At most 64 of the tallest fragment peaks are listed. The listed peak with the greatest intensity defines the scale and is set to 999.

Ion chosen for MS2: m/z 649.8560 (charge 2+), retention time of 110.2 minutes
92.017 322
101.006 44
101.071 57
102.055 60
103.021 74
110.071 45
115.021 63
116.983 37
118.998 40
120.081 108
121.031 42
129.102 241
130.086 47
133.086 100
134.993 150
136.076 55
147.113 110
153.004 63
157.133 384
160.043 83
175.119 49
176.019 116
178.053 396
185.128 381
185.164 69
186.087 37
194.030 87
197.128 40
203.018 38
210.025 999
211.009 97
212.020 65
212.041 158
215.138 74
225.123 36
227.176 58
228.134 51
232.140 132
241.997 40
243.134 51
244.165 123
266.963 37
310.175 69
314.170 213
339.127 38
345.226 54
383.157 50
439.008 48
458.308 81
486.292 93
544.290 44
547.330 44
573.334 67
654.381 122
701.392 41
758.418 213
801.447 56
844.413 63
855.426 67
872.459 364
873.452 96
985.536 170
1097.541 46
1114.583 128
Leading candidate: ALELNGQDLLGR, 0.99
Calculated mass: 1297.6990 Da | Precursor mass error: -1.2 ppm | Backbone bonds with an ion: 10 of 11 | Measured neutral mass: 1297.697 Da | Order not fixed by the main ion series: A1-L2
Peak annotations:
92.017 322 none
101.006 44 none
101.071 57 immonium Q
102.055 60 immonium E
103.021 74 none
110.071 45 none
115.021 63 none
116.983 37 none
118.998 40 none
120.081 108 none
121.031 42 none
129.102 241 none
130.086 47 none
133.086 100 none
134.993 150 none
136.076 55 none
147.113 110 none
153.004 63 none
157.133 384 a2
160.043 83 none
175.119 49 y1
176.019 116 none
178.053 396 none
185.128 381 b2
185.164 69 none
186.087 37 none
194.030 87 none
197.128 40 none
203.018 38 none
210.025 999 none
211.009 97 none
212.020 65 none
212.041 158 none
215.138 74 none
225.123 36 none
227.176 58 none
228.134 51 none
232.140 132 y2
241.997 40 none
243.134 51 none
244.165 123 none
266.963 37 none
310.175 69 none
314.170 213 b3
339.127 38 none
345.226 54 y3
383.157 50 none
439.008 48 none
458.308 81 y4
486.292 93 none
544.290 44 none
547.330 44 none
573.334 67 y5
654.381 122 none
701.392 41 y6
758.418 213 y7
801.447 56 none
844.413 63 none
855.426 67 y8-NH3
872.459 364 y8
873.452 96 none
985.536 170 y9
1097.541 46 none
1114.583 128 y10

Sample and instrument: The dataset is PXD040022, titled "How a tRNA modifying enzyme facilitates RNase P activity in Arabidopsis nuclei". Sample: Nicotiana benthamiana. Transient expression in N. benthamiana leaves; anti-HA and/or anti-FLAG immunoprecipitation; eluted proteins trypsin digested; nanoLC-ESI-MS/MS on Q Exactive Plus. Sample details: material: leaves; extract: immunoprecipitation. Peptides were generated by digestion with trypsin.